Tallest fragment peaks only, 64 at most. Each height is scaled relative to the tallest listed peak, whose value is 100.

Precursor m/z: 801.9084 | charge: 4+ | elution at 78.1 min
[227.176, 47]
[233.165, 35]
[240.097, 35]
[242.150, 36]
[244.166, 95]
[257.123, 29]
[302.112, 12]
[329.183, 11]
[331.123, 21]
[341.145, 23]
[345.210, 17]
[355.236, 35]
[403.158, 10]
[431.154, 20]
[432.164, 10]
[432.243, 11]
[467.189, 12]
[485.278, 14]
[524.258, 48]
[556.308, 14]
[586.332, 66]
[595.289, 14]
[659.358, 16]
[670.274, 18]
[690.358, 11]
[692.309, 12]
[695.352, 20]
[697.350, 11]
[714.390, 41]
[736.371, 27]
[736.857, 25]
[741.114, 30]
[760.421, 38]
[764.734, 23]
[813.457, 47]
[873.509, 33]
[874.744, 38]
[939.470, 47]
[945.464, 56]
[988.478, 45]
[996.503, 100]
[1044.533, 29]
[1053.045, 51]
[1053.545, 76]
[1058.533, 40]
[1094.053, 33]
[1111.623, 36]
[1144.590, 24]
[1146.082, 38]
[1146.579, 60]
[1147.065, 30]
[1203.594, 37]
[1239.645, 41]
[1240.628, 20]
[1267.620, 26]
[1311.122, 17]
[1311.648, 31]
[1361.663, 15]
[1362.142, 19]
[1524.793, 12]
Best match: LLQQTSGADWLNDTHWVQHTITNLSTPK (firm, 99%)
Modifications: none
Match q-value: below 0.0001
Precursor neutral mass: 3203.604 Da
Assignments:
227.176,b(2)
244.166,y(2)
329.183,int. ITN
331.123,int. NDT
345.210,y(3)
355.236,b(3)
432.243,y(4)
524.258,int. THWV
556.308,y(10)^2
760.421,y(7)
873.509,y(8)
939.470,y(16)^2
996.503,y(17)^2
1044.533,y(18)-17^2
1053.045,y(18)^2
1053.545,y(18)^2 isotope
1111.623,y(10)
1146.082,y(19)^2
1146.579,y(19)^2 isotope
1203.594,y(20)^2
1239.645,y(11)
1267.620,y(22)^2
1311.122,y(23)^2
1361.663,y(24)^2
1524.793,y(13)

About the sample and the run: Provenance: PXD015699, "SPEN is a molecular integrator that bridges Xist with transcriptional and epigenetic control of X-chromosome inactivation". The sample originates from Mus musculus. Experimental condition: material: nuclear extract; extract: GFP-trap immunoprecipitate. The sample was digested using trypsin. Spectra were recorded on Q Exactive HF-X using HCD fragmentation.